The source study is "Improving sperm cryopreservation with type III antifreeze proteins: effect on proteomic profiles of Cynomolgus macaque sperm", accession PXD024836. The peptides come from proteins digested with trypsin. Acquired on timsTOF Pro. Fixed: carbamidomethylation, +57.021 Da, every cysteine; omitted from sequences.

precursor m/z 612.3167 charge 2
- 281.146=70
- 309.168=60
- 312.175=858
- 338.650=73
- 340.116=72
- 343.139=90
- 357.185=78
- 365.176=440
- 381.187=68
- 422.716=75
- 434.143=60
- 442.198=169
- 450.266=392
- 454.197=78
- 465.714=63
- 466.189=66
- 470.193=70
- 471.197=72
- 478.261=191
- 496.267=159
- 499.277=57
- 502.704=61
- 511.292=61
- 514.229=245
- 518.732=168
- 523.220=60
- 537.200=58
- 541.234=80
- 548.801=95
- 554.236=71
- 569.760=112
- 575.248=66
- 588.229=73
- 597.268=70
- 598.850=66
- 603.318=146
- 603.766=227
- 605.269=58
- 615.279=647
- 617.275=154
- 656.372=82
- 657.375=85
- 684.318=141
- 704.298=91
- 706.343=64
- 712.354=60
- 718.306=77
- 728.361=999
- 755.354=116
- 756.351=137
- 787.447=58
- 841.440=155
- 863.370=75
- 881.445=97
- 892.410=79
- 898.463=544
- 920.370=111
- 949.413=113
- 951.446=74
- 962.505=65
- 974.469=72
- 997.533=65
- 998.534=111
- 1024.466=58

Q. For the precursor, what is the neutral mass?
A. 1222.619 Da, where the mass equals 2 times (m/z − 1.00728).

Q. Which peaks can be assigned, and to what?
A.
312.175  y2
365.176  b4-H2O
478.261  b5-H2O
496.267  b5
499.277  y9^2
514.229  y4
597.268  y5-H2O
603.318  prec-H2O^2
615.279  y5
728.361  y6
841.440  y7
881.445  y8-NH3
898.463  y8
997.533  y9

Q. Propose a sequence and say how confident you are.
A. EPVGILTSN[+0.9840]HR
Match confidence: 99%
Runners-up: none in contention

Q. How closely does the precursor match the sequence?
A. Error in ppm: -9.6 (calculated m/z 612.3226).

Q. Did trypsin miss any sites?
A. No missed cleavages.

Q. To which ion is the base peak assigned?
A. Identity of m/z 728.361: y6 - the last 6 residues (LTSNHR), charge 1+.

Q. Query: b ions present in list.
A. b5.